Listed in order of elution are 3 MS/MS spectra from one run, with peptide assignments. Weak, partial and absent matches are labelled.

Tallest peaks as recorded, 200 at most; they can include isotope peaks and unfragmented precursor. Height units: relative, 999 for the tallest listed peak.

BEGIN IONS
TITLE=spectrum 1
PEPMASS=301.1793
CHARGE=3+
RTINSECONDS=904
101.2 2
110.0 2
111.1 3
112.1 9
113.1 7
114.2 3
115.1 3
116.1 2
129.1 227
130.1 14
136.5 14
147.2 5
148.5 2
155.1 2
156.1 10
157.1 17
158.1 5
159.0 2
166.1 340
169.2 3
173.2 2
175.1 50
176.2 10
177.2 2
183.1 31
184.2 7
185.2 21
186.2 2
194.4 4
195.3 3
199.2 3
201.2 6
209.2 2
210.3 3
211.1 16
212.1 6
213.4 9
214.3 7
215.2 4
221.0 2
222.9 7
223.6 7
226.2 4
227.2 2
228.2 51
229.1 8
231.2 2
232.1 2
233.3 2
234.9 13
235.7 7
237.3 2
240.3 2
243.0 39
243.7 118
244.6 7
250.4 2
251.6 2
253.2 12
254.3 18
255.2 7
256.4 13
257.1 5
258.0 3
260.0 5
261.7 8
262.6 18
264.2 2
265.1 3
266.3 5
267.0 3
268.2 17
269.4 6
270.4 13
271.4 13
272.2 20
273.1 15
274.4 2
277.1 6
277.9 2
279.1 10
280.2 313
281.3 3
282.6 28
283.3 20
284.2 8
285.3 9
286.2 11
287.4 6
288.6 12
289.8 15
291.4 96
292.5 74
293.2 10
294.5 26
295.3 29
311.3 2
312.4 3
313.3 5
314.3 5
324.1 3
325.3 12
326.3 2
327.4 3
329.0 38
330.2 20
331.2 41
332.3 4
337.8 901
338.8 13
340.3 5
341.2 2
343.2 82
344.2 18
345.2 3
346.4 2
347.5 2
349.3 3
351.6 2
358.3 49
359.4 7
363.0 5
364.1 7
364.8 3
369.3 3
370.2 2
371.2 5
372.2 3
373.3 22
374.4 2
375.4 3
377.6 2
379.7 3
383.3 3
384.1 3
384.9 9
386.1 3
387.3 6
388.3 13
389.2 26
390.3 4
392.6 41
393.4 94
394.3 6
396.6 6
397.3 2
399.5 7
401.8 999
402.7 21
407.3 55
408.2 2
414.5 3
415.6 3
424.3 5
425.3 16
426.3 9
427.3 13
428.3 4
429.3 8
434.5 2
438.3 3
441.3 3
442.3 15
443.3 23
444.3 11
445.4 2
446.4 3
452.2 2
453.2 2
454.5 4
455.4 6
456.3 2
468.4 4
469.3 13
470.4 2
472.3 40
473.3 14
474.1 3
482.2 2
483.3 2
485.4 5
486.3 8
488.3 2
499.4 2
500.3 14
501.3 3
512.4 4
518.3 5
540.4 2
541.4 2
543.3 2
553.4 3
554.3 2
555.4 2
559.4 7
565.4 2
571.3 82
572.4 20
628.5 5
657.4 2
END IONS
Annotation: 175.1 = y1+, 331.2 = y2+, 166.1 = y2++, 280.2 = y4++, 337.8 = y5++, 401.8 = y6++, 228.2 = b2+, 343.2 = b3+, 571.3 = b5+, 572.4 = b5+ 13C
Assignment: VKDLDRR - highly likely, 90%
Monoisotopic mass: 900.5141 Da; Explained intensity: 58%; Order taken from the database: L4-D5

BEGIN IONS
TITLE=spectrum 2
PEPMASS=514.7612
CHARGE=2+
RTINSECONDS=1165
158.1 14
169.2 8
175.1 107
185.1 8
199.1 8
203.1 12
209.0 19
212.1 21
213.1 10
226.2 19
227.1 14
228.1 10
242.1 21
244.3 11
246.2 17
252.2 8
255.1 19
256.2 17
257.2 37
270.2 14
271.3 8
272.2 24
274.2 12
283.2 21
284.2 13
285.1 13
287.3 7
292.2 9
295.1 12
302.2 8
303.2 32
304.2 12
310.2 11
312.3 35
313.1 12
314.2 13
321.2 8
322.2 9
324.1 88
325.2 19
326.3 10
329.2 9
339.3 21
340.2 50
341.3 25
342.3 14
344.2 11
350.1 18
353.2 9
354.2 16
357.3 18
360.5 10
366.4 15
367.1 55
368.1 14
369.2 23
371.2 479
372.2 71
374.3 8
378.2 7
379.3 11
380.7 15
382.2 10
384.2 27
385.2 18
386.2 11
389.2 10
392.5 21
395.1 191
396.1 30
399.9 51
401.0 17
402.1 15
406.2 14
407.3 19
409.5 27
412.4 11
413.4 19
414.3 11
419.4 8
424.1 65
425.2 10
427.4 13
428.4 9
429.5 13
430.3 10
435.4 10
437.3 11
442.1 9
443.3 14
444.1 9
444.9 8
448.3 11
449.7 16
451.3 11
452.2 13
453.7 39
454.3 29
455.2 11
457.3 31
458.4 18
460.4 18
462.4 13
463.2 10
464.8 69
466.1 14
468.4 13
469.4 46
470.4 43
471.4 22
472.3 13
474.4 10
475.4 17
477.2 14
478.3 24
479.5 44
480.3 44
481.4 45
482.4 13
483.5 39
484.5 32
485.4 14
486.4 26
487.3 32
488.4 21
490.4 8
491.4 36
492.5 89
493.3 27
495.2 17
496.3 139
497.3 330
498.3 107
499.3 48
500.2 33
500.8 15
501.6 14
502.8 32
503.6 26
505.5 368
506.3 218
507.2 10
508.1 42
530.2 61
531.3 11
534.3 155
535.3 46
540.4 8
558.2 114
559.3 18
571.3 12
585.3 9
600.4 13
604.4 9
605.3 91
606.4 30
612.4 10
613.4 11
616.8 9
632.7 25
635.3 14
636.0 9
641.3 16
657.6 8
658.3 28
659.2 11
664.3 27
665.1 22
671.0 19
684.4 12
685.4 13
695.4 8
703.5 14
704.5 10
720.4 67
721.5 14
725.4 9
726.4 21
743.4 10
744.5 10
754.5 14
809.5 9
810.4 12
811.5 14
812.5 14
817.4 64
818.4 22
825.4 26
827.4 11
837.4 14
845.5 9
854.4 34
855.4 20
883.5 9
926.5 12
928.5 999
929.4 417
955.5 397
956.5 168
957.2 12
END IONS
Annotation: none made
Assignment: none found

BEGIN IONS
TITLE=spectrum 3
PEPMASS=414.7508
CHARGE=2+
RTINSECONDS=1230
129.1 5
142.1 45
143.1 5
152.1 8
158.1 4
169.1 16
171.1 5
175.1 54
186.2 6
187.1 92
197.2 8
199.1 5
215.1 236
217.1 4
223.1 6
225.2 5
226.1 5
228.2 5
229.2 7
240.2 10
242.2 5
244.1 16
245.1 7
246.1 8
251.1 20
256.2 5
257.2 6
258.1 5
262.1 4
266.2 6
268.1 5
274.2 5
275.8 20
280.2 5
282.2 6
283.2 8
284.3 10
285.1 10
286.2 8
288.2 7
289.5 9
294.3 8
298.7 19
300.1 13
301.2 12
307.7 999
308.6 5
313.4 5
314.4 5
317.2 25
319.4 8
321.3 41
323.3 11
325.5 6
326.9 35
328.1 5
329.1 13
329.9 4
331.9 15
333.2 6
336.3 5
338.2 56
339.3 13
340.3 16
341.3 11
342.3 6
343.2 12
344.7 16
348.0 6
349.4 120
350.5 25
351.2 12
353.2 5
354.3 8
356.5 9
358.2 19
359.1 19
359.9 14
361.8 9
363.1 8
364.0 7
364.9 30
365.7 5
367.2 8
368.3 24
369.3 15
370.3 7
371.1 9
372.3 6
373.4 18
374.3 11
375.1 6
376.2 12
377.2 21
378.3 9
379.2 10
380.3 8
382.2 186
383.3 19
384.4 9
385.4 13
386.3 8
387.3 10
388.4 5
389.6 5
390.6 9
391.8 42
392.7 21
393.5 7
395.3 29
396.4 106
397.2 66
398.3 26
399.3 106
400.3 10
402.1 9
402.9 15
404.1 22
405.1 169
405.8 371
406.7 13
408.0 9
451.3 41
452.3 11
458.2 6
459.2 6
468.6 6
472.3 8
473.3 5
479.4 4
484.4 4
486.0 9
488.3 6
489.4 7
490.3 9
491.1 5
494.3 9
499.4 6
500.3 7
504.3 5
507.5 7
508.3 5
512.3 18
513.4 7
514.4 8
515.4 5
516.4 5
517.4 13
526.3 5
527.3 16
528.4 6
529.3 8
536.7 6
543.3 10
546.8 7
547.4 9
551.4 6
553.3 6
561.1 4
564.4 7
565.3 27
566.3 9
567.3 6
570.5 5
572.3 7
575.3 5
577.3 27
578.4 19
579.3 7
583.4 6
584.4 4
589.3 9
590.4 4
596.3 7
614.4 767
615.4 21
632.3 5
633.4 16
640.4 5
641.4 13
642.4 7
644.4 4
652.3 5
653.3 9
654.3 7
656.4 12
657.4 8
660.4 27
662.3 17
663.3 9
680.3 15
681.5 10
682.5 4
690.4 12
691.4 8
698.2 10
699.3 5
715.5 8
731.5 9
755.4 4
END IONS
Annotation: none made
Assignment: unassigned

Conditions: The sample under study is from Mycobacterium tuberculosis variant bovis BCG. The proteomes of membrane vesicles (extracellular vesicles) from Mycobacterium bovis BCG were compared between two culture conditions: static culture in Sauton's medium, used for vaccine production, and planktonic culture in Mueller-Hinton II broth. Two samples came from each condition. Conditions of this sample: strain: BCG; material: membrane vesicles; extract: SDS-PAGE in-gel tryptic digest. Protein digestion was performed with trypsin. Source instrument: LTQ Orbitrap Velos Pro. Fragments were measured at unit resolution, so match them within 0.5 m/z.